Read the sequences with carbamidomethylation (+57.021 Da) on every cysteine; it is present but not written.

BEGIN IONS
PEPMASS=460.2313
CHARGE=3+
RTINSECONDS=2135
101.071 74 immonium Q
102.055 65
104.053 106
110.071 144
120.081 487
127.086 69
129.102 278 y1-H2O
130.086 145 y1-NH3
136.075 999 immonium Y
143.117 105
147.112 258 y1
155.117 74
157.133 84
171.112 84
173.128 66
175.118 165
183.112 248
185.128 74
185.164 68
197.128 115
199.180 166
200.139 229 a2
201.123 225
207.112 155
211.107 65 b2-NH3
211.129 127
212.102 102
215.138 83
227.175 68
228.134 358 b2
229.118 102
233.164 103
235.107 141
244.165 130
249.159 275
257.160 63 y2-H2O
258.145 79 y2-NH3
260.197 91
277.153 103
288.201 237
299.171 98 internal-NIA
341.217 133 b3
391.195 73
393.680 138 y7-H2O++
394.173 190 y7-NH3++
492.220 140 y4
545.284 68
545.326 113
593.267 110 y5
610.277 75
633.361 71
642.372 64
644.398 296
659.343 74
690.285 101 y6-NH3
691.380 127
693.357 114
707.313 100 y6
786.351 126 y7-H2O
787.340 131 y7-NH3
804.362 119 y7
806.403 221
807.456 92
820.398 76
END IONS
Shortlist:
* LNIAYPNTGCQK, 99%
Chemical formula: C59H95N17O19S
Share of listed intensity explained: 42%
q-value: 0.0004
Source protein: 40S ribosomal protein S6 (LOC116294612, A0A6P8HP05)
Protein positions: 3-14
Observed mass: 1377.672 Da

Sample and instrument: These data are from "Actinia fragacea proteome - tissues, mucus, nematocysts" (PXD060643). Derived from Actinia fragacea. Conditions of this sample: material: nematocysts; extract: SDT buffer protein extract, trypsin digest. Proteins were proteolysed with trypsin. The instrument in this experiment was Q Exactive HF.